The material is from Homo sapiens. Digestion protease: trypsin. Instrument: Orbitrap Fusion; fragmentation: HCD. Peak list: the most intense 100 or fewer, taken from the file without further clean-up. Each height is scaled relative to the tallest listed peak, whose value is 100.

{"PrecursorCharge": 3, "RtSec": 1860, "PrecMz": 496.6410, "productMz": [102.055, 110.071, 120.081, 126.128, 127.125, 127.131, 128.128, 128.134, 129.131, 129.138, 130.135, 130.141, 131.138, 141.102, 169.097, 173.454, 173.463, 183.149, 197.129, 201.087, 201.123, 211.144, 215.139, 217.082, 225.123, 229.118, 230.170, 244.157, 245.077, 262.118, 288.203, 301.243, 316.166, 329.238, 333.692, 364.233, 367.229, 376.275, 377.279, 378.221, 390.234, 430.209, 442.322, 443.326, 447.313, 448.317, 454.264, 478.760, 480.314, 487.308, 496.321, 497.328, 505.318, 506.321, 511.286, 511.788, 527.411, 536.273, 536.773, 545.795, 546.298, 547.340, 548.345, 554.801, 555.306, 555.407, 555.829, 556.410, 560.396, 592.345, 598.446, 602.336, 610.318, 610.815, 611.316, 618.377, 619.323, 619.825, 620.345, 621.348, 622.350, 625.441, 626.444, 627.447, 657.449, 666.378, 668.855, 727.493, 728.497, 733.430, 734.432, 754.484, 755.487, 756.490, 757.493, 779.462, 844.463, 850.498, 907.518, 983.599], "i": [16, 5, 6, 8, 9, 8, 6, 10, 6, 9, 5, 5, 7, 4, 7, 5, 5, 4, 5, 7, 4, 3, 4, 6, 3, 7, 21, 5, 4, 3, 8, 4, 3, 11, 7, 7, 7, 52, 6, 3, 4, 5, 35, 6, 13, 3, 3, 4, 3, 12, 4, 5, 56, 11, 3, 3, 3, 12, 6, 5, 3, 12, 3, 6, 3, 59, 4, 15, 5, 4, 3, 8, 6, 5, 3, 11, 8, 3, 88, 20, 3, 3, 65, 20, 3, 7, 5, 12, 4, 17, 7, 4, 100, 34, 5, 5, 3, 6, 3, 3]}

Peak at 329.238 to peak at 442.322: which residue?
The observed gap, 113.084, agrees with the residue mass of leucine or isoleucine (L/I), 113.084.

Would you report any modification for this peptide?
Yes. The peptide carries the following: a TMT 6/10/11-plex tag on the N-terminus and a TMT 6/10/11-plex tag on K9.

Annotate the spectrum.
755.487 b5; 620.345 y3; 626.444 b4; 555.407 b3; 505.318 y2; 376.275 y1; 442.322 b2; 756.490 b5 isotope; 230.170 whole tag; 627.447 b4 isotope; 621.348 y3 isotope; 733.430 y4; 102.055 immonium E; 556.410 b3 isotope; 727.493 a5; 487.308 y2-H2O; 329.238 b1; 506.321 y2 isotope; 128.134 reporter ion; 127.125 reporter ion; 129.138 reporter ion; 602.336 y3-H2O; 126.128 reporter ion; 127.131 reporter ion; 201.087 internal AE; 131.138 reporter ion; 229.118 internal LD; 734.432 y4 isotope; 129.131 reporter ion; 443.326 b2 isotope; 377.279 y1 isotope; 217.082 internal DE-CO; 128.128 reporter ion; 757.493 b5 2nd isotope; 130.141 reporter ion; 130.135 reporter ion; 244.157 y2-H2O^2; 301.243 a1; 728.497 a5 isotope; 201.123 internal LD-CO; 245.077 internal DE; 844.463 y5-H2O; 527.411 a3; 983.599 b7; 622.350 y3 2nd isotope; 598.446 a4

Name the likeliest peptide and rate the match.
[+229.1629]-VLLAELDEK[+229.1629] (very high)

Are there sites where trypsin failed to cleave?
There are none.

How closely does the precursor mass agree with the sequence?
Theoretical m/z 496.6410; mass error 0.0 ppm.

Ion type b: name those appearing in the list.
b1, b2, b3, b4, b5 and b7.

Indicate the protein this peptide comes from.
Coiled-coil domain-containing protein 63 (CCDC63, Q8NA47), residues 115 to 123.